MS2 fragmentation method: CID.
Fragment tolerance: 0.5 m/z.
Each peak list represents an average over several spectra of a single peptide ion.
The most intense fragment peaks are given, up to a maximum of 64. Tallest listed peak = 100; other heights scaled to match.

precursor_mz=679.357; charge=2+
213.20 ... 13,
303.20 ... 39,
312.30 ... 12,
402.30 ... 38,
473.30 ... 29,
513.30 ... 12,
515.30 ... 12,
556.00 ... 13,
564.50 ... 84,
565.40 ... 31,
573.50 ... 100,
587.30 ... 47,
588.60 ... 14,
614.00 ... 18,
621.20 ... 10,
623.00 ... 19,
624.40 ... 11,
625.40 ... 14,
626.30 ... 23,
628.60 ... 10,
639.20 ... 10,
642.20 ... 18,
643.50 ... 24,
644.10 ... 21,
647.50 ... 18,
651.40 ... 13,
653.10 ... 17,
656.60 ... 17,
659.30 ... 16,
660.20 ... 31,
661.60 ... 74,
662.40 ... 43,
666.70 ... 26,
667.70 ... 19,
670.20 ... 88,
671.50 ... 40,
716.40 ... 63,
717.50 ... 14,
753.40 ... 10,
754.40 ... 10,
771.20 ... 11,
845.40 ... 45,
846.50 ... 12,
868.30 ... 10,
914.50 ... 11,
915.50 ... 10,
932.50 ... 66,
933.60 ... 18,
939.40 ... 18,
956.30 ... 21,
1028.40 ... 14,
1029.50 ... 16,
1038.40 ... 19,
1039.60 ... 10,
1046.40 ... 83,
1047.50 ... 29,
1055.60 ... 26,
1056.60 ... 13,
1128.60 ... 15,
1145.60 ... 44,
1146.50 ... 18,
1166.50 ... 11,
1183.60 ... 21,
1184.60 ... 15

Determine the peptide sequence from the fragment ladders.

Precursor record: m/z 679.357 | charge 2+ | neutral mass 1356.699 Da.

y series (read from the C-terminus; start 19.018, water plus a proton):
y2 303.20: +284.18 = perhaps F + H, or H + M(+15.99), or K/Q + R (order unknown)
y3 402.30: +99.10 = V
y4 473.30: +71.00 = A
y5 587.30: +114.00 = N
y6 716.40: +129.10 = E
y7 845.40: +129.00 = E
y8 932.50: +87.10 = S
y9 1046.40: +113.90 = N
y10 1145.60: +99.20 = V
From the last y ion to the intact peptide (MH+): 212.11 = perhaps D + P, or L/I + V (order unknown)

b series, read from the N-terminus, beginning at a proton (1.007):
b2 213.20: +212.19 = perhaps D + P, or L/I + V (order unknown)
b3 312.30: +99.10 = V
b5 513.30: +201.00 = perhaps N + S (order unknown)
b(n) 1055.60: +542.30 = a gap, left open
b(n) 1183.60: +128.00 = K/Q
Beyond the last b ion, up to the whole peptide (MH+, less water): 156.10 = R

That gives {212.19}VNSEENAV(K/Q)R; these steps do not settle the rest.

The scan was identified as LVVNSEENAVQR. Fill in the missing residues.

The gap of 212.19 is LV, calculated 212.152.
The peptide's calculated mass is 1356.700 Da.

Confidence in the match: 0.99
Fragment assignments: 213.20 (b2), 303.20 (y2), 312.30 (b3), 402.30 (y3), 473.30 (y4), 513.30 (b5), 573.50 (y10(2+)), 587.30 (y5), 623.00 (y11(2+)), 624.40 (b6-H2O), 625.40 (b6-NH3), 670.20 (precursor-H2O(2+)), 716.40 (y6), 717.50 (y6 M+1), 753.40 (b7-H2O), 845.40 (y7), 846.50 (y7 M+1), 914.50 (y8-H2O), 932.50 (y8), 933.60 (y8 M+1), 939.40 (b9-NH3), 1029.50 (y9-NH3), 1046.40 (y9), 1047.50 (y9 M+1), 1055.60 (b10), 1056.60 (b10 M+1), 1145.60 (y10), 1146.50 (y10 M+1), 1166.50 (b11-NH3), 1183.60 (b11), 1184.60 (b11 M+1)